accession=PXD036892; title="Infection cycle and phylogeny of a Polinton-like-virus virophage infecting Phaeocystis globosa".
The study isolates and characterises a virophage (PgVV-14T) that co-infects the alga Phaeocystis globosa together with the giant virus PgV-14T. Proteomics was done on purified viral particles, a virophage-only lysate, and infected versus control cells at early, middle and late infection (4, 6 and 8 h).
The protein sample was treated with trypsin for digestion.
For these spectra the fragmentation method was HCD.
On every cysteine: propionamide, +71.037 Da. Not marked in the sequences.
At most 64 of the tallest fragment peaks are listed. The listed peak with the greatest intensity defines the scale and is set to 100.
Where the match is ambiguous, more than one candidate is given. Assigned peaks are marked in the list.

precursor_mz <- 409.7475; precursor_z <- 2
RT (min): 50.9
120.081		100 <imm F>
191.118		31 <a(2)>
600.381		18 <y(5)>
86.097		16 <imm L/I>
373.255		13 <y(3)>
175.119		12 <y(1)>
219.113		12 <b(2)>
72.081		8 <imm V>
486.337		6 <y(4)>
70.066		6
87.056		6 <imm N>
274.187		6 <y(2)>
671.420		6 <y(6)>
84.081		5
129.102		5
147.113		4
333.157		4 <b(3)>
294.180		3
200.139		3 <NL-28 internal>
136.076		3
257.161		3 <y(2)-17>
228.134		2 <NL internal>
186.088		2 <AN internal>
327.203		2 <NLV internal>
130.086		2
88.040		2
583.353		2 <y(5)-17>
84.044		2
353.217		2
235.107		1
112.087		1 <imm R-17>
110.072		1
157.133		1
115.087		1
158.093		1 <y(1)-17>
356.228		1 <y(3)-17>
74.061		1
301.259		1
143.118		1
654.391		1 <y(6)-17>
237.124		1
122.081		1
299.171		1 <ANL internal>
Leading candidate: FANLVVR (confident, 99%)
Molecular formula: C38H63N11O9 | Intensity explained: 85% | Protein: UDP-glucose 6-dehydrogenase (PANT1444_LOCUS1727, A0A7S0DZY5) | Position in protein: 323-329 | Precursor neutral mass: 817.480 Da | Order taken from the database: none